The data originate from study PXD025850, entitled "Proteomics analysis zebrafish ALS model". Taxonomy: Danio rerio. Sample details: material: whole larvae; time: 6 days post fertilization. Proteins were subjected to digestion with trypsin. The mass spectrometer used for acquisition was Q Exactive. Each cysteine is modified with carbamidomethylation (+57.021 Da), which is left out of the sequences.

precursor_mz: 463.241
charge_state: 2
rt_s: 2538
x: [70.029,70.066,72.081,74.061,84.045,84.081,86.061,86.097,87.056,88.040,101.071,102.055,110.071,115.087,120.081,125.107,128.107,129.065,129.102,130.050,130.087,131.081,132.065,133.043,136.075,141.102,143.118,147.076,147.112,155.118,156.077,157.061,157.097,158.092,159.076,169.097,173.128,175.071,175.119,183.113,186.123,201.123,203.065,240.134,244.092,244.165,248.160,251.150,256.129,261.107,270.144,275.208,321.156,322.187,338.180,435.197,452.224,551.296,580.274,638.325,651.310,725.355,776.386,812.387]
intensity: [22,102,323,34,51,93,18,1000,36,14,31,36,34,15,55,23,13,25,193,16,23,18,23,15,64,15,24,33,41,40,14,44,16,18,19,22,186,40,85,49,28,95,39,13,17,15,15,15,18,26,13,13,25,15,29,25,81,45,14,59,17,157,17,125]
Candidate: LSSSVNYR
P(correct): 0.99
Modified residues: none
Chemical formula: C39H64N12O14
Theoretical neutral mass: 924.4665 Da
Intensity explained: 66%
Bond coverage: 7 of 7
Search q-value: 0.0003
Precursor neutral mass: 924.467 Da
Assignments:
immonium V 72.081
immonium L/I 86.097
immonium N 87.056
immonium Y 136.075
int. SS-CO 147.076
int. SS-H2O 157.061
y1-NH3 158.092
a2 173.128
int. SS 175.071
y1 175.119
b2-H2O 183.113
b2 201.123
b3-H2O 270.144
y2-NH3 321.156
y2 338.180
y3-NH3 435.197
y3 452.224
y4 551.296
y5 638.325
y6 725.355
y7 812.387